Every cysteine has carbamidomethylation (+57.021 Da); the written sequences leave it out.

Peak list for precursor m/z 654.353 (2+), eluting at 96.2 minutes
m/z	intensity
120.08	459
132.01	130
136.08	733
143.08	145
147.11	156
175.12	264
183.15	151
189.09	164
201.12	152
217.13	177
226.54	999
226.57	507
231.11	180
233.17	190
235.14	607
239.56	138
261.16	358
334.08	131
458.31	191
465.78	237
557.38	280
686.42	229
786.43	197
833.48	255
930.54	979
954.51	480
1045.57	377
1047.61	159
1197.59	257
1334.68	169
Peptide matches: {"VYDPFEVLGLR": "99%"}
Modifications: none
Elemental formula: C62H94N14O17
Monoisotopic mass: 1306.6921 Da
Bonds covered: 7 of 10
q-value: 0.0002
Protein match: J domain-containing protein (FOMPIDRAFT_1163660, S8E3M0)
Precursor neutral mass: 1306.691 Da
Order taken from the database: V1-Y2, L8-L10
Fragment ions: 120.08 imm. F, 136.08 imm. Y, 175.12 y1+, 235.14 a2+, 458.31 y4+, 465.78 y8++, 557.38 y5+, 686.42 y6+, 833.48 y7+, 930.54 y8+, 1045.57 y9+

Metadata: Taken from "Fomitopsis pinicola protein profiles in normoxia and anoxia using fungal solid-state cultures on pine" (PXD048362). The sample comes from Fomitopsis pinicola. Digestion protease: trypsin. The data come from Orbitrap Exploris 480.